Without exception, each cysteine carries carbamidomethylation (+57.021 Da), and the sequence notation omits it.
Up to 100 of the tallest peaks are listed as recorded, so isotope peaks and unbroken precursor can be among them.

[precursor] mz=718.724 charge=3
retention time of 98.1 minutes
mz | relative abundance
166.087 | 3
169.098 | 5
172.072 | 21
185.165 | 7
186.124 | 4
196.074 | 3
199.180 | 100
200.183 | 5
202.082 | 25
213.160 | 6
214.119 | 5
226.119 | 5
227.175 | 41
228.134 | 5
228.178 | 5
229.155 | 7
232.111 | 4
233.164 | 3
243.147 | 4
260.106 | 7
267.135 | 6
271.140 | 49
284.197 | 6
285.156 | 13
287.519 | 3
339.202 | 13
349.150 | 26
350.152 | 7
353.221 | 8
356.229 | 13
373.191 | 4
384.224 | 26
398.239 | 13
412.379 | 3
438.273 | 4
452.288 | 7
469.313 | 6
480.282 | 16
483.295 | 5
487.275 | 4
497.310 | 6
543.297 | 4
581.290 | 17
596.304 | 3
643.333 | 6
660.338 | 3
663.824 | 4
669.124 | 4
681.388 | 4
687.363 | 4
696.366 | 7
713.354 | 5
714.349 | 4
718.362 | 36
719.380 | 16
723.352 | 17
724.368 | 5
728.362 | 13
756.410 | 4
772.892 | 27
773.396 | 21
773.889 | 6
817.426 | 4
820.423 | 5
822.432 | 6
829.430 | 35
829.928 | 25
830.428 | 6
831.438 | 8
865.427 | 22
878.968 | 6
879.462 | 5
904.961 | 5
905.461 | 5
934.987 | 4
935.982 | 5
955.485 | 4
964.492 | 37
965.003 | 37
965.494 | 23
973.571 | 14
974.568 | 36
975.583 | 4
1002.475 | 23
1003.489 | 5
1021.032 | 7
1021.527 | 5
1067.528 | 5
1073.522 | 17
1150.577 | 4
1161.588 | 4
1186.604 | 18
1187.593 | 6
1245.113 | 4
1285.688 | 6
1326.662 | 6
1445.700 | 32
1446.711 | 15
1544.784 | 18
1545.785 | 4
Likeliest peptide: LLGNVLVCVLAHHFGKEFT
Probability: 0.99
PTMs: only the fixed ones | Chemical formula: C100H156N26O25S | Theoretical neutral mass: 2153.1456 Da | Intensity explained: 63% | Protein: Hemoglobin subunit beta (HBB, P68871) | Residues: 106-124 | Species: Homo sapiens
Interpreted peaks: 267.14 -> y2 +FT; 581.29 -> y5 +GKE; 728.36 -> y6 +F; 865.43 -> y7 +H; 1002.48 -> y8 +H; 1073.52 -> y9 +A; 1186.60 -> y10 +L; 1285.69 -> y11 +V; 643.33 -> y11(2+); 1445.70 -> y12 +C; 723.35 -> y12(2+); 1544.78 -> y13 +V; 772.89 -> y13(2+); 829.43 -> y14(2+) +L; 878.97 -> y15(2+) +V; 935.98 -> y16(2+) +N; 964.49 -> y17(2+) +G; 1021.03 -> y18(2+) +L; 227.18 -> b2 +LL; 284.20 -> b3 +G; 398.24 -> b4 +N; 497.31 -> b5 +V; 820.42 -> y14-H2O(2+); 955.49 -> y17-H2O(2+); 480.28 -> b5-NH3; 199.18 -> a2; 469.31 -> a5; 172.07 -> int. GN; 185.17 -> int. VL-CO; 186.12 -> int. GK; 213.16 -> int. VL; 214.12 -> int. NV; 232.11 -> int. VC-CO; 260.11 -> int. VC; 271.14 -> int. GNV; 285.16 -> int. LGN; 373.19 -> int. LVC; 384.22 -> int. LGNV; 200.18 -> a2 iso1; 228.18 -> b2 iso1; 773.40 -> y13(2+) iso1; 829.93 -> y14(2+) iso1; 830.43 -> y14(2+) iso2; 879.46 -> y15(2+) iso1; 1021.53 -> y18(2+) iso1; 1446.71 -> y12 iso1; 1545.79 -> y13 iso1

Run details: The origin of the sample is Homo sapiens. Sample conditions: material: lung tissue; clinical group: adjacent non-malignant lung tissue; method: nanoLC-MS/MS, Q Exactive Plus, data-dependent, label-free. The experiment used HCD for fragmentation.